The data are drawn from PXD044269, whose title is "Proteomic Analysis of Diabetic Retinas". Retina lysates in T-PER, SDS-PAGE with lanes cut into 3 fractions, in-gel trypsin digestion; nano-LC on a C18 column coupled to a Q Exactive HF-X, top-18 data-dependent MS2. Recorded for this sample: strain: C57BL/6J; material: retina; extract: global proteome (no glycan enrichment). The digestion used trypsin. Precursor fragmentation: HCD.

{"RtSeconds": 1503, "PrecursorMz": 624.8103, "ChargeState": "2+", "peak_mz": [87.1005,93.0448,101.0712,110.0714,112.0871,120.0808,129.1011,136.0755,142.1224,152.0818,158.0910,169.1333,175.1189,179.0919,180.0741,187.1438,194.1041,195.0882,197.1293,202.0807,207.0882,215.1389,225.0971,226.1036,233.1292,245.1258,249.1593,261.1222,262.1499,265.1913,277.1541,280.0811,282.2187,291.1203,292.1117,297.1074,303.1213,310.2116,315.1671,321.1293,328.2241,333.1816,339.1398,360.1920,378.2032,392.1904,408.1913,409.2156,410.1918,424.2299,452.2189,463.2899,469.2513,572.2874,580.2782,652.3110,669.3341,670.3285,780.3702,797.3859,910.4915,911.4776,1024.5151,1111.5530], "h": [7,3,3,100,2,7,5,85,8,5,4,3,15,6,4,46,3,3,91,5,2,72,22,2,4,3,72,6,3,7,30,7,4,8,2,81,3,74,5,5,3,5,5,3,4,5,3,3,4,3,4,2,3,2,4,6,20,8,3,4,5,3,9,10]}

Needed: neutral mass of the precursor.
1247.606 Da, calculated as (m/z − 1.00728) × 2.

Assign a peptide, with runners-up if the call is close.
HSNLQPYFSR
Confidence: 0.99

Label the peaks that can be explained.
y1	175.1189
y2	262.1499
y3	409.2156
y4	572.2874
y5	669.3341
y6	797.3859
y7	910.4915
y8	1024.5151
y9	1111.5530
b2	225.0971
b3	339.1398
b4	452.2189
b5	580.2782
y1-NH3	158.0910
y2-NH3	245.1258
y3-NH3	392.1904
y5-NH3	652.3110
y6-NH3	780.3702
b2-H2O	207.0882
b3-H2O	321.1293
a4	424.2299
internal SNL	315.1671
internal PYF	408.1913
imm(Q)	101.0712
imm(H)	110.0714
imm(R-NH3)	112.0871
imm(F)	120.0808
imm(Y)	136.0755

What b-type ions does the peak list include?
b2, b3, b4 and b5.

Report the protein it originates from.
Gamma-crystallin F (Crygf, Q9CXV3), residues 23 to 32 (shared; other genes: 2).

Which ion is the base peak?
What appears at m/z 110.0714 is imm(H), namely the immonium ion of histidine.